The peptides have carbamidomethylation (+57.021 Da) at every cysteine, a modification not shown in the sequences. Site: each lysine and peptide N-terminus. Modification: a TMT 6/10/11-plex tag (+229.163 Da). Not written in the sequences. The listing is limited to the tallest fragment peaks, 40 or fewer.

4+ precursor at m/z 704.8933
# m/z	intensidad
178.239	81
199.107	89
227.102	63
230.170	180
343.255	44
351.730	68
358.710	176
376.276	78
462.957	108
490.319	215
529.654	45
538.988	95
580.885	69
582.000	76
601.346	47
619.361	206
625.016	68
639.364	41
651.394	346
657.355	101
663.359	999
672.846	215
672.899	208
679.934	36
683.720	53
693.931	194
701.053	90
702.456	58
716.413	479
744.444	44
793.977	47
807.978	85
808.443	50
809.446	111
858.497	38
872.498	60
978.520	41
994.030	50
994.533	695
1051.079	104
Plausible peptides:
1. KDTKPEPMEEDLPENK (99%)
Chemical formula: C112[13C]16H210N24[15N]4O39S | Backbone bonds with an ion: 11 of 15 | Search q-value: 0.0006 | From protein: Stress-induced-phosphoprotein 1 (STIP1, A0ABI8AM07) | Organism: Felis catus | Precursor neutral mass: 2815.544 Da
What each peak is: 199.107 is internal PE-CO | 227.102 is internal PE | 230.170 is intact tag | 351.730 is b2++ | 358.710 is y4++ | 376.276 is y1 | 462.957 is b6+++ | 490.319 is y2 | 538.988 is b8+++ | 580.885 is b4++ | 582.000 is b9+++ | 601.346 is y3-H2O | 619.361 is y3 | 625.016 is b10+++ | 663.359 is b11+++ | 693.931 is b6++ | 701.053 is b12+++ | 702.456 is b2 | 716.413 is y4 | 807.978 is b8++ | 872.498 is b9++ | 994.533 is b11++ | 1051.079 is b12++

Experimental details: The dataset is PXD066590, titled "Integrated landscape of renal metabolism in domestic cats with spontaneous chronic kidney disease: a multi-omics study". The analysed material came from Felis catus. Experimental condition: material: kidney medulla. enzyme=trypsin. Mass spectrometer: Orbitrap Fusion Lumos.